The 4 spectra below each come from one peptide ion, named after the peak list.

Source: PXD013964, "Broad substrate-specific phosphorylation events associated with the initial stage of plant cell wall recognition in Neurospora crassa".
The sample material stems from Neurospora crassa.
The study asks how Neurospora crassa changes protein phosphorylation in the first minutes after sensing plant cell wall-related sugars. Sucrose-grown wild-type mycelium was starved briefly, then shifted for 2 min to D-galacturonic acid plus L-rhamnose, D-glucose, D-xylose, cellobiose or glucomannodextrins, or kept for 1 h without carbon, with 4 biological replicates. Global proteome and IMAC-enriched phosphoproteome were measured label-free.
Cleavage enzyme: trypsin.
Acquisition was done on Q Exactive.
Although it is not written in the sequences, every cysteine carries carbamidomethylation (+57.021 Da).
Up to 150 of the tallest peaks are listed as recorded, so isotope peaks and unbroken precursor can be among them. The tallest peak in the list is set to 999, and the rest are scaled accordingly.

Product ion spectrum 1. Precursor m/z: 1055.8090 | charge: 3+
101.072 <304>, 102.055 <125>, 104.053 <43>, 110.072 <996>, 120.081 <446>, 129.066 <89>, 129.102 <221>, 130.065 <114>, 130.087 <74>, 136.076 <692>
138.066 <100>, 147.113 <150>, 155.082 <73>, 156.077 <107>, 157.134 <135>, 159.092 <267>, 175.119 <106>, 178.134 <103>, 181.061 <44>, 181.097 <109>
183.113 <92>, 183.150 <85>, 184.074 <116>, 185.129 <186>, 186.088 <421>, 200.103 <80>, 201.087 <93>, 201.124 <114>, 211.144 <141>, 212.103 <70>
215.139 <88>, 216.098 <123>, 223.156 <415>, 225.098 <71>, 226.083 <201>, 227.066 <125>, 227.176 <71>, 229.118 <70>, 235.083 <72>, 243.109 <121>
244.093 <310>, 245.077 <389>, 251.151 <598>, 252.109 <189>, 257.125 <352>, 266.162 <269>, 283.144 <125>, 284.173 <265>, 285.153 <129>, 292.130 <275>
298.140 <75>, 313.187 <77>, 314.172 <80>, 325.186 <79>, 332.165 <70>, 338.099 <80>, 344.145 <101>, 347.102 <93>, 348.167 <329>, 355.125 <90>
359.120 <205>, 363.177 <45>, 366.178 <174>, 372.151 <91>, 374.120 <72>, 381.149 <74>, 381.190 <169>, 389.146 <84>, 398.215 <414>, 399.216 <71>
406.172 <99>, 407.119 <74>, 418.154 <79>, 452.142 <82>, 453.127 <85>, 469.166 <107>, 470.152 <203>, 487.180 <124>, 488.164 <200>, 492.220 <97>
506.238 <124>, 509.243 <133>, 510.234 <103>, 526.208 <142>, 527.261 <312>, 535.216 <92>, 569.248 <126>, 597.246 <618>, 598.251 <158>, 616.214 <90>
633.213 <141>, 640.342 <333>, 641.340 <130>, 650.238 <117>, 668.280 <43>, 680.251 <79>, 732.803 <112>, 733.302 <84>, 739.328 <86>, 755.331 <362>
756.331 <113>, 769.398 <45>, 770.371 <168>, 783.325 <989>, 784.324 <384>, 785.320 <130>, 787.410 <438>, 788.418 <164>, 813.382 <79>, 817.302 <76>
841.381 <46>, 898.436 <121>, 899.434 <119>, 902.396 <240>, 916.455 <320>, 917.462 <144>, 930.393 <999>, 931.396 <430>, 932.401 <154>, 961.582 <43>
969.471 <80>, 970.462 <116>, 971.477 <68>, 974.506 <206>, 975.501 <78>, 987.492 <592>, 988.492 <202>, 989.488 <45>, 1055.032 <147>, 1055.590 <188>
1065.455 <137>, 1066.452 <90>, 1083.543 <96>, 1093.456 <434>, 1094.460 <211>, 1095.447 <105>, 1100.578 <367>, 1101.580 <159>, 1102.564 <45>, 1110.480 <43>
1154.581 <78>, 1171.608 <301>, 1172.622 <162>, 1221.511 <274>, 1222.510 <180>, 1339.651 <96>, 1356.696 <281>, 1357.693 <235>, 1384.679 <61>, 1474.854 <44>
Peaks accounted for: [(101.072, "immonium Q"), (102.055, "immonium E"), (110.072, "immonium H"), (120.081, "immonium F"), (129.102, "y1-H2O"), (130.087, "y1-NH3"), (136.076, "immonium Y"), (147.113, "y1"), (157.134, "int(AL-CO)"), (159.092, "immonium W"), (185.129, "int(AL)"), (186.088, "int(GQ)"), (200.103, "int(QA)"), (201.087, "int(AE)"), (201.124, "int(LD-CO)"), (216.098, "int(NE-CO)"), (223.156, "a2"), (226.083, "int(NE-H2O)"), (227.066, "int(ED-H2O)"), (229.118, "int(LD)"), (243.109, "int(QN)"), (244.093, "int(NE)"), (245.077, "int(ED)"), (251.151, "b2"), (252.109, "int(NH)"), (257.125, "int(GQA)"), (266.162, "y2-H2O"), (284.173, "y2"), (292.130, "int(YQ)"), (313.187, "int(QAL)"), (314.172, "int(LAE)"), (344.145, "int(DEV)"), (347.102, "int(DCA)"), (348.167, "b3-H2O"), (359.120, "int(NED)"), (366.178, "b3"), (372.151, "int(QNE)"), (374.120, "int(EDE)"), (381.149, "int(ENH)"), (381.190, "y3-NH3"), (398.215, "y3"), (399.216, "y3 13C"), (406.172, "int(YQN)"), (418.154, "int(CAW)"), (487.180, "int(QNED)"), (488.164, "int(NEDE)"), (509.243, "y4-H2O"), (510.234, "y4-NH3"), (526.208, "b4"), (527.261, "y4"), (535.216, "int(YQNE)"), (569.248, "a5"), (597.246, "b5"), (598.251, "b5 13C"), (640.342, "y5"), (641.340, "y5 13C"), (668.280, "b10^2"), (732.803, "b11^2"), (733.302, "b11^2 13C"), (755.331, "a6"), (756.331, "a6 13C"), (769.398, "y6-H2O"), (783.325, "b6"), (784.324, "b6 13C"), (787.410, "y6"), (788.418, "y6 13C"), (898.436, "y7-H2O"), (899.434, "y7-H2O 13C"), (902.396, "a7"), (916.455, "y7"), (917.462, "y7 13C"), (930.393, "b7"), (931.396, "b7 13C"), (932.401, "b7 13C2"), (969.471, "y8-H2O"), (970.462, "y8-NH3"), (987.492, "y8"), (988.492, "y8 13C"), (989.488, "y8 13C2"), (1083.543, "y9-NH3"), (1093.456, "b8"), (1094.460, "b8 13C"), (1100.578, "y9"), (1101.580, "y9 13C"), (1154.581, "y10-NH3"), (1171.608, "y10"), (1221.511, "b9"), (1222.510, "b9 13C"), (1356.696, "y12"), (1357.693, "y12 13C")]
Ranking: {"HLDCAWFYQNEDEVGQALAEFLENHK picked at isotope +2": 0.90, "HLDCAWFYQN[Deamidated]EDEVGQALAEFLENHK picked at isotope +1": 0.10}

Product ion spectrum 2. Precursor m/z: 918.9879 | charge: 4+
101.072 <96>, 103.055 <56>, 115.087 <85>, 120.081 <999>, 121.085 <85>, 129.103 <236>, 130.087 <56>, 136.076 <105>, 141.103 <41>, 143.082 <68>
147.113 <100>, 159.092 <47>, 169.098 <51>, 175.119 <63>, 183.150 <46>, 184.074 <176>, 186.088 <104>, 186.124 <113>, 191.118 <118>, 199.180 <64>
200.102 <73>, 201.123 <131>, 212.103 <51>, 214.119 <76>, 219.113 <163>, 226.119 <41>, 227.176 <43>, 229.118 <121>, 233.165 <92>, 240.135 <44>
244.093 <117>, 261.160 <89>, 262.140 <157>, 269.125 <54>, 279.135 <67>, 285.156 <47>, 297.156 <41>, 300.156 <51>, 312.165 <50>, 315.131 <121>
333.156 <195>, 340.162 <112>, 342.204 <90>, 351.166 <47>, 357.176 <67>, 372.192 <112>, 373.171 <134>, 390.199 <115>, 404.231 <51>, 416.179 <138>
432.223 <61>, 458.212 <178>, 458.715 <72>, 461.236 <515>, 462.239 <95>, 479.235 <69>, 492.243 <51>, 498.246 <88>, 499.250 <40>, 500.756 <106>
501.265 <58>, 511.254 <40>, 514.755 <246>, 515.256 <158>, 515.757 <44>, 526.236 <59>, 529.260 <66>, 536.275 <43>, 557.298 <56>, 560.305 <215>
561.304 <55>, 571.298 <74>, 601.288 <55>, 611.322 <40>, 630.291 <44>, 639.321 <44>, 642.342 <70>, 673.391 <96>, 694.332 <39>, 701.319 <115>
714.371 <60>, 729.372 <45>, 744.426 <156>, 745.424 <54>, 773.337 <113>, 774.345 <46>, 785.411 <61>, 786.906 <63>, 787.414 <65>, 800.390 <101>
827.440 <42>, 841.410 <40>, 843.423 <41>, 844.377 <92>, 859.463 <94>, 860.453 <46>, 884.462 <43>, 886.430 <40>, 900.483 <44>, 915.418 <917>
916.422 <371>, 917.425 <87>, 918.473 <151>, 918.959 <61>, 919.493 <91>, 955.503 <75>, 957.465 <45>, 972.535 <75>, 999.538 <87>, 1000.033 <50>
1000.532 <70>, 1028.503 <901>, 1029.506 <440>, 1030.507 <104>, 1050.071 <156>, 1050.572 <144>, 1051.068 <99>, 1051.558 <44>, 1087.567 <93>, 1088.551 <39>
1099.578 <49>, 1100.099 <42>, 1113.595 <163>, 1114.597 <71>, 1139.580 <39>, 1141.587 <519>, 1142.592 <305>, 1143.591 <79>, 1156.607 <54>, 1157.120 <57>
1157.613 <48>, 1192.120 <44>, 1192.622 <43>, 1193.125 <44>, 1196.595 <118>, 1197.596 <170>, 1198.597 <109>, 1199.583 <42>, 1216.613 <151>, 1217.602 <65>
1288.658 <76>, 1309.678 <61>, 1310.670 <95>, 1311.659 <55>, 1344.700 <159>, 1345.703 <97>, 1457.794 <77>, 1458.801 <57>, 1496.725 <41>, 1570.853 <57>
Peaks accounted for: [(101.072, "immonium Q"), (115.087, "a2"), (120.081, "immonium F"), (121.085, "immonium F 13C"), (129.103, "y1-H2O"), (130.087, "y1-NH3"), (143.082, "b2"), (147.113, "y1"), (186.088, "int(AN)"), (186.124, "int(NV-CO)"), (191.118, "int(FA-CO)"), (199.180, "int(LI-CO)"), (200.102, "b3"), (201.123, "int(VT)"), (214.119, "int(NV)"), (219.113, "int(FA)"), (227.176, "int(LI)"), (229.118, "int(EV)"), (233.165, "int(IF-CO)"), (244.093, "int(QD)"), (261.160, "int(IF)"), (262.140, "y2"), (285.156, "int(ANV)"), (300.156, "int(LDA)"), (315.131, "b4"), (333.156, "int(FAN)"), (342.204, "int(DLI)"), (351.166, "b7^2"), (357.176, "int(QDI)"), (372.192, "y3-H2O"), (373.171, "y3-NH3"), (390.199, "y3"), (416.179, "int(TAQD)"), (432.223, "int(FANV)"), (458.212, "b9^2"), (458.715, "b9^2 13C"), (461.236, "y4"), (462.239, "y4 13C"), (514.755, "b10^2"), (515.256, "b10^2 13C"), (515.757, "b10^2 13C2"), (560.305, "y5"), (561.304, "y5 13C"), (571.298, "b11^2"), (673.391, "y6"), (701.319, "b7"), (744.426, "y7"), (745.424, "y7 13C"), (786.906, "b15^2"), (787.414, "b15^2 13C"), (800.390, "b8"), (859.463, "y8"), (915.418, "b9"), (916.422, "b9 13C"), (917.425, "b9 13C2"), (955.503, "y9-NH3"), (972.535, "y9"), (999.538, "y18^2"), (1000.033, "y18^2 13C"), (1000.532, "y18^2 13C2"), (1028.503, "b10"), (1029.506, "b10 13C"), (1030.507, "b10 13C2"), (1050.071, "y19^2"), (1050.572, "y19^2 13C"), (1051.068, "y19^2 13C2"), (1087.567, "y10"), (1113.595, "a11"), (1114.597, "a11 13C"), (1141.587, "b11"), (1142.592, "b11 13C"), (1143.591, "b11 13C2"), (1199.583, "y11-NH3"), (1216.613, "y11"), (1288.658, "b12"), (1344.700, "y12"), (1345.703, "y12 13C"), (1457.794, "y13"), (1458.801, "y13 13C"), (1570.853, "y14")]
Ranking: {"AAGDRTEVDLIFANVTAQDILLKEDLDALVAQDK picked at isotope +2": 0.98}

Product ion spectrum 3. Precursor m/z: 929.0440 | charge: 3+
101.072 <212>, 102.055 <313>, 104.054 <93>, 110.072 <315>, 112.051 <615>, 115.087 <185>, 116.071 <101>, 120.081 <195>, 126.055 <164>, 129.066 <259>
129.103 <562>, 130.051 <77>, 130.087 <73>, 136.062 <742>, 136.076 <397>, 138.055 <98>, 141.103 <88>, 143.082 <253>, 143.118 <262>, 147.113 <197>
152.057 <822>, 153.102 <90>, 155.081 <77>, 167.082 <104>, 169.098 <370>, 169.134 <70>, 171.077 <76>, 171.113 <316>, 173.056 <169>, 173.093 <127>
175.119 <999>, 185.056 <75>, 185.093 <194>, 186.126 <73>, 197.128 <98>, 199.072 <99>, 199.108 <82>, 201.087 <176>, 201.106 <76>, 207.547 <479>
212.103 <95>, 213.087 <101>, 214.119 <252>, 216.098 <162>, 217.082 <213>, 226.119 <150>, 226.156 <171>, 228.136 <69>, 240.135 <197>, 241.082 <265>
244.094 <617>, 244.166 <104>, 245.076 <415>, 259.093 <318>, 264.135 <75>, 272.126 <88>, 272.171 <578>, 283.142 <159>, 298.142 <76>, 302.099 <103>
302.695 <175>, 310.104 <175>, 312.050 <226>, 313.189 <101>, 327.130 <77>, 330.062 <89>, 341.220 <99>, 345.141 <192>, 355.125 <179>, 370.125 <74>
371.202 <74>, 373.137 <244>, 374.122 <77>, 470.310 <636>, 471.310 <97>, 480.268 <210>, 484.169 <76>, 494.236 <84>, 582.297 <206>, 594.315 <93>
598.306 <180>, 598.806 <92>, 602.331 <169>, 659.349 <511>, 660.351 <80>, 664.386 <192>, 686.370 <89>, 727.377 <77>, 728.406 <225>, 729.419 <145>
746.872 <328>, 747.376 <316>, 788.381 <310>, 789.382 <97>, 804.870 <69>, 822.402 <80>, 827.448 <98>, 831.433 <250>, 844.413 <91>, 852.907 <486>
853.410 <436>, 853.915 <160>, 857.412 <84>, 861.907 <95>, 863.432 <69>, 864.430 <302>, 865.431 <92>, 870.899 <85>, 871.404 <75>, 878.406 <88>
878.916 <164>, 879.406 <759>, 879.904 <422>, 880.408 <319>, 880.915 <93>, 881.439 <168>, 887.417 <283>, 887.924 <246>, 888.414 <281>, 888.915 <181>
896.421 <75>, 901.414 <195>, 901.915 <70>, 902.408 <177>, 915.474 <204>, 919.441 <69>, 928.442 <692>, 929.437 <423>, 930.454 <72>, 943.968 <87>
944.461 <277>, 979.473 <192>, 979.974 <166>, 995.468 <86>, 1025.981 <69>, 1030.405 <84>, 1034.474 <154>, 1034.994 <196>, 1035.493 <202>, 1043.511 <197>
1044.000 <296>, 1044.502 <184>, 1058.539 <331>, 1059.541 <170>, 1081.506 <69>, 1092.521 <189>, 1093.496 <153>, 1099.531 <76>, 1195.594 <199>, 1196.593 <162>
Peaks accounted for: [(101.072, "a2"), (102.055, "immonium E"), (110.072, "immonium H"), (129.066, "b2"), (136.076, "immonium Y"), (175.119, "y1"), (216.098, "a3"), (244.094, "b3"), (302.099, "int(GDE)"), (345.141, "a4"), (355.125, "b4-H2O"), (373.137, "b4"), (374.122, "int(DEE)"), (470.310, "y4"), (471.310, "y4 13C"), (484.169, "b5-H2O"), (598.306, "y11^2"), (598.806, "y11^2 13C"), (664.386, "y6"), (746.872, "y14-H3PO4^2"), (747.376, "y14-H3PO4^2 13C"), (827.448, "y7"), (852.907, "y16-H3PO4^2"), (853.410, "y16-H3PO4^2 13C"), (853.915, "y16-H3PO4^2 13C2"), (1058.539, "y10"), (1059.541, "y10 13C"), (1195.594, "y11"), (1196.593, "y11 13C")]
Ranking: {"AGDEEEALS[Phospho]PDS[Phospho]LDHGSSYGHPVVR picked at isotope +1": 0.90}

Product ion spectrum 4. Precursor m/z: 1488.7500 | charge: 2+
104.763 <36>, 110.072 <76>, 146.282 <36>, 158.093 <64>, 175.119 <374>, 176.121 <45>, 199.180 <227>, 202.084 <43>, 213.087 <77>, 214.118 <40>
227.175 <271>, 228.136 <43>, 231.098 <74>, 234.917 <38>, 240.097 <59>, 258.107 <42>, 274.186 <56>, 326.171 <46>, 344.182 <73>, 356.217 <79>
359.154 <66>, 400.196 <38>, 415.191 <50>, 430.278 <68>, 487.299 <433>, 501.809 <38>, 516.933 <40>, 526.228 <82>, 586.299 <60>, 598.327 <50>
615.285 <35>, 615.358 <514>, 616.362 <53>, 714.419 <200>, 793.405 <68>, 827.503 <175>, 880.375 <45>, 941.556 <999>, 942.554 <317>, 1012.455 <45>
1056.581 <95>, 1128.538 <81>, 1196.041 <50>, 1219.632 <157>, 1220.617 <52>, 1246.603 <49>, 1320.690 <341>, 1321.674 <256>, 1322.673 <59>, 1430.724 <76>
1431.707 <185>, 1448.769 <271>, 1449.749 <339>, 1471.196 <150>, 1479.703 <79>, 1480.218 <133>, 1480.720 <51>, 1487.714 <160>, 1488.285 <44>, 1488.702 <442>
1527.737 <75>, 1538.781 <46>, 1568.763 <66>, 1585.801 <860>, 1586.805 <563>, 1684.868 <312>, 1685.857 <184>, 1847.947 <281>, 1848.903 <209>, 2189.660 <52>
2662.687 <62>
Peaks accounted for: [(110.072, "immonium H"), (158.093, "y1-NH3"), (175.119, "y1"), (176.121, "y1 13C"), (199.180, "a2"), (213.087, "int(ET-H2O)"), (214.118, "int(NV)"), (227.175, "b2"), (228.136, "int(NL)"), (231.098, "int(ET)"), (240.097, "int(EQ-H2O)"), (258.107, "int(EQ)"), (274.186, "y2"), (326.171, "int(LET-H2O)"), (344.182, "int(LET)"), (356.217, "b3"), (359.154, "int(TEQ)"), (400.196, "int(YVH)"), (415.191, "int(SNNV)"), (430.278, "y4"), (487.299, "y5"), (586.299, "b5"), (598.327, "y6-NH3"), (615.358, "y6"), (616.362, "y6 13C"), (714.419, "y7"), (793.405, "y14^2"), (827.503, "y8"), (941.556, "y9"), (942.554, "y9 13C"), (1012.455, "b9-NH3"), (1056.581, "y10"), (1128.538, "b10"), (1219.632, "y11"), (1320.690, "y12"), (1430.724, "y13-H2O"), (1431.707, "y25^2"), (1448.769, "y13"), (1479.703, "parent-NH3^2"), (1527.737, "b13"), (1568.763, "y14-NH3"), (1585.801, "y14"), (1586.805, "y14 13C"), (1684.868, "y15"), (1685.857, "y15 13C"), (1847.947, "y16")]
Ranking: {"LLETEQSNNVYVHQTYDNLVQGGVVR picked at isotope +1": 0.99}